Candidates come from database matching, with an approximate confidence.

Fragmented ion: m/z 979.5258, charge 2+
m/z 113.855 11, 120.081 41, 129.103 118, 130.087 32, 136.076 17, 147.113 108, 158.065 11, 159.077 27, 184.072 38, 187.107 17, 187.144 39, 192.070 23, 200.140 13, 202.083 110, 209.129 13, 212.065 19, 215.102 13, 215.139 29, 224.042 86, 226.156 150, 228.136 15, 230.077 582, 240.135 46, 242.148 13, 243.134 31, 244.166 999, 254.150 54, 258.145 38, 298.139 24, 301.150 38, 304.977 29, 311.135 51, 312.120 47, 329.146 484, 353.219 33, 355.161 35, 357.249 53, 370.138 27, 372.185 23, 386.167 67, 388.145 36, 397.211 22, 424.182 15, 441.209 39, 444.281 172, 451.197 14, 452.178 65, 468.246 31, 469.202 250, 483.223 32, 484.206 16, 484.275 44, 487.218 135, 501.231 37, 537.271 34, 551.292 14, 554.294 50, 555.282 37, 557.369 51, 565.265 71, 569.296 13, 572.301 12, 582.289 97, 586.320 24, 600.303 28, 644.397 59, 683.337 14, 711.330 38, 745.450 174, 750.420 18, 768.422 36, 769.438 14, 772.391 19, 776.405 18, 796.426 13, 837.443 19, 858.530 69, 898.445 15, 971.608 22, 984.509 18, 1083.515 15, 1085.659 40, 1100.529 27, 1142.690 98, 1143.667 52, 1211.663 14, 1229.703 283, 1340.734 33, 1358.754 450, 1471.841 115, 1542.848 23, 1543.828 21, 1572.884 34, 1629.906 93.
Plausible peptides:
1. NDVGTIESGNLITSISIPK (99%)
Monoisotopic mass: 1957.0368 Da; Explained intensity: 81%; Bond coverage: 17 of 18; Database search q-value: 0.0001; Protein: Uncharacterized protein YmaD (ymaD, O31790); Location: 17-35; Stretches of unproven order: N1-D2
Peak annotations:
- 147.113: y1
- 244.166: y2
- 357.249: y3
- 444.281: y4
- 557.369: y5
- 644.397: y6
- 745.450: y7
- 858.530: y8
- 971.608: y9
- 1085.659: y10
- 1142.690: y11
- 1229.703: y12
- 1358.754: y13
- 1471.841: y14
- 1572.884: y15
- 1629.906: y16
- 230.077: b2
- 329.146: b3
- 386.167: b4
- 487.218: b5
- 600.303: b6
- 1100.529: b11
- 129.103: y1-H2O
- 130.087: y1-NH3
- 226.156: y2-H2O
- 1340.734: y13-H2O
- 212.065: b2-H2O
- 311.135: b3-H2O
- 312.120: b3-NH3
- 469.202: b5-H2O
- 582.289: b6-H2O
- 711.330: b7-H2O
- 202.083: a2
- 301.150: a3
- 572.301: a6
- 159.077: int GT
- 187.107: int DV-CO
- 187.144: int TI-CO
- 200.140: int NL-CO
- 215.102: int DV
- 215.139: int TI
- 228.136: int NL
- 240.135: int VGT-H2O
- 243.134: int IE
- 258.145: int VGT
- 372.185: int SGNL
- 388.145: int ESGN

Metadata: Sample origin: Bacillus subtilis subsp. subtilis str. 168. Conditions of this sample: strain: 168. The proteins were cleaved with trypsin. Recorded on Q Exactive.